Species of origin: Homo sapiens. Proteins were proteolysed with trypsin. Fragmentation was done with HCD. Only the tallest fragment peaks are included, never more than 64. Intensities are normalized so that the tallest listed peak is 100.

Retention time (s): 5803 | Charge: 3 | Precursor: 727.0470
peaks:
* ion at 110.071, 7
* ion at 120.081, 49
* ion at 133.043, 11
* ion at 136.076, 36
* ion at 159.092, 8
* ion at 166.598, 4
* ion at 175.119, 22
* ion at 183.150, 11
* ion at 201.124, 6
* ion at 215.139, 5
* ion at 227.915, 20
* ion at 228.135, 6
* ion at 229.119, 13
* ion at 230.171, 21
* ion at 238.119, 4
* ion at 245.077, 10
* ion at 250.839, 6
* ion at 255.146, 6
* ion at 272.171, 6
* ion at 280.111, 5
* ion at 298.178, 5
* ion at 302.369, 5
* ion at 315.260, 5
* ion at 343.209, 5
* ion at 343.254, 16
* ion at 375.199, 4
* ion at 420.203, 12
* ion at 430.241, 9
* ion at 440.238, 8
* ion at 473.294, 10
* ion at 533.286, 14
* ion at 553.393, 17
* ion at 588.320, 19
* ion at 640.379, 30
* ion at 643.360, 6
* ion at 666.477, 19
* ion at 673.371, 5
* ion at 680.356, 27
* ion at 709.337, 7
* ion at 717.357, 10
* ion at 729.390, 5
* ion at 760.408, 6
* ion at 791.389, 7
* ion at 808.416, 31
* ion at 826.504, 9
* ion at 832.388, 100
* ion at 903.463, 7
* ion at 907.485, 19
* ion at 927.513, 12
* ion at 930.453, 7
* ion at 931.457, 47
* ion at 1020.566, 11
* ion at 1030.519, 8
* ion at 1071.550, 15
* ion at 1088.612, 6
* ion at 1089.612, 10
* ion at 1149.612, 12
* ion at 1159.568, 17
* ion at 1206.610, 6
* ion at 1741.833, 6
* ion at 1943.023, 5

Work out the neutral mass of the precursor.
The calculation (m/z − 1.00728) × 3 returns 2178.119 Da.

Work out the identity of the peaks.
y1 175.119
y3 420.203
y4 533.286
y5 680.356
y6 808.416
y7 907.485
y8 1020.566
y9 1149.612
y15²⁺ 903.463
b3 473.294
b4 588.320
b5 717.357
b6 832.388
b7 931.457
b8 1030.519
b9 1159.568
y6-NH3 791.389
internal-VE-CO 201.124
internal-VQ 228.135
internal-VE 229.119
internal-DE 245.077
F immonium 120.081
cleaved tag 230.171

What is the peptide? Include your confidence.
[TMT6plex]-GSVDEDVVELVQFLNMR (prob. 99%)

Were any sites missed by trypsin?
Zero missed sites.

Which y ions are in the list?
y1, y3, y4, y5, y6, y7, y8, y9 and y15.